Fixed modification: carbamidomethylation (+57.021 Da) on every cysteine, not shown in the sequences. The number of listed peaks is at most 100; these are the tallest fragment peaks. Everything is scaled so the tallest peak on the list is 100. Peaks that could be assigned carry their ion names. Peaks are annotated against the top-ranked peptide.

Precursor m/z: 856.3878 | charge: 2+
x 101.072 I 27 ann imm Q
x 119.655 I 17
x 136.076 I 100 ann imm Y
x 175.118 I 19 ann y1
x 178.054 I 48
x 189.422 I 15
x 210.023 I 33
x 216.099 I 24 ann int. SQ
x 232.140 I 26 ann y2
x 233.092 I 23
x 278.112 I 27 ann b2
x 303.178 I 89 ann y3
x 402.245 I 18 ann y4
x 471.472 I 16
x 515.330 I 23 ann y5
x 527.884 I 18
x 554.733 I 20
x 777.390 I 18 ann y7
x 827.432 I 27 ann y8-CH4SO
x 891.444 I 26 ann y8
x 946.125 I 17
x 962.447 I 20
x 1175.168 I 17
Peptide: YNSQQEANM(ox)DLVAGR, probability 0.99
Molecular formula: C69H110N22O27S
Precursor mass error: -1.2 ppm
Matched intensity: 63%
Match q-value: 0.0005
Order not shown by the fragments: Y1-N2, S3-A7, M9-D10

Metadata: The protease used was trypsin. MS/MS acquired on Orbitrap Fusion. Where isotope peaks gave a fragment's charge, it was converted to its singly charged m/z.